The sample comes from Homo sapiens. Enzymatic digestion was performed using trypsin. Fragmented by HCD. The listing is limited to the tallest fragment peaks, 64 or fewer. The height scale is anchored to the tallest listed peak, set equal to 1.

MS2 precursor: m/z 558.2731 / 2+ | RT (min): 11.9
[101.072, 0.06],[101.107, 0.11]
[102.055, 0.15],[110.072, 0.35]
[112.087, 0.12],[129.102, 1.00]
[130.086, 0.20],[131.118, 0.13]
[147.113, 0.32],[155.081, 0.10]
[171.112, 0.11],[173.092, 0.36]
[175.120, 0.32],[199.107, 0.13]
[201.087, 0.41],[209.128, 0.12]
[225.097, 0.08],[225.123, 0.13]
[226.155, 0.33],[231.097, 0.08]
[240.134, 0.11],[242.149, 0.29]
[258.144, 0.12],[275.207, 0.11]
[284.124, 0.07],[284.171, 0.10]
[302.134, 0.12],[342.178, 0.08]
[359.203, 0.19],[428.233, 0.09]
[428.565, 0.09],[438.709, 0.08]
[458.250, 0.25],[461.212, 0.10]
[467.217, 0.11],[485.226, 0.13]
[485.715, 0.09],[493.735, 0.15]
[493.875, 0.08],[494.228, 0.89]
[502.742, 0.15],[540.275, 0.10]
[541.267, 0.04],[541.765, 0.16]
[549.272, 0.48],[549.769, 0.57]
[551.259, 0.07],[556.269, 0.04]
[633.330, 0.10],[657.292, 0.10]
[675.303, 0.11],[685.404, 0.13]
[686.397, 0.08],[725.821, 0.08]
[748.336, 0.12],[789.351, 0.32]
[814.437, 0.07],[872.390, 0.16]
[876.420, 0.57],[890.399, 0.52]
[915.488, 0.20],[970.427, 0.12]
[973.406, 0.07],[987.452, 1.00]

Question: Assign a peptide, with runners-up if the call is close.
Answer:
1) KPTNDSNPSR (90%)

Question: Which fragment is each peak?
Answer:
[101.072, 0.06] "?",[101.107, 0.11] "a1"
[102.055, 0.15] "?",[110.072, 0.35] "?"
[112.087, 0.12] "Imm-R-NH3",[129.102, 1.00] "?"
[130.086, 0.20] "?",[131.118, 0.13] "?"
[147.113, 0.32] "?",[155.081, 0.10] "?"
[171.112, 0.11] "int(PT-CO)",[173.092, 0.36] "?"
[175.120, 0.32] "y1",[199.107, 0.13] "int(PT)"
[201.087, 0.41] "?",[209.128, 0.12] "b2-NH3"
[225.097, 0.08] "?",[225.123, 0.13] "?"
[226.155, 0.33] "b2",[231.097, 0.08] "?"
[240.134, 0.11] "?",[242.149, 0.29] "?"
[258.144, 0.12] "?",[275.207, 0.11] "?"
[284.124, 0.07] "?",[284.171, 0.10] "?"
[302.134, 0.12] "?",[342.178, 0.08] "y3-NH3"
[359.203, 0.19] "y3",[428.233, 0.09] "?"
[428.565, 0.09] "?",[438.709, 0.08] "?"
[458.250, 0.25] "?",[461.212, 0.10] "?"
[467.217, 0.11] "?",[485.226, 0.13] "y9-H2O^2"
[485.715, 0.09] "y9-NH3^2",[493.735, 0.15] "?"
[493.875, 0.08] "?",[494.228, 0.89] "y9^2"
[502.742, 0.15] "?",[540.275, 0.10] "?"
[541.267, 0.04] "?",[541.765, 0.16] "?"
[549.272, 0.48] "precursor-H2O^2",[549.769, 0.57] "precursor-NH3^2"
[551.259, 0.07] "?",[556.269, 0.04] "b5"
[633.330, 0.10] "?",[657.292, 0.10] "y6-H2O"
[675.303, 0.11] "y6",[685.404, 0.13] "?"
[686.397, 0.08] "?",[725.821, 0.08] "?"
[748.336, 0.12] "?",[789.351, 0.32] "y7"
[814.437, 0.07] "?",[872.390, 0.16] "y8-H2O"
[876.420, 0.57] "?",[890.399, 0.52] "y8"
[915.488, 0.20] "?",[970.427, 0.12] "y9-NH3"
[973.406, 0.07] "?",[987.452, 1.00] "y9"

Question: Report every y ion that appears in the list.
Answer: y1, y3, y6, y7, y8 and y9.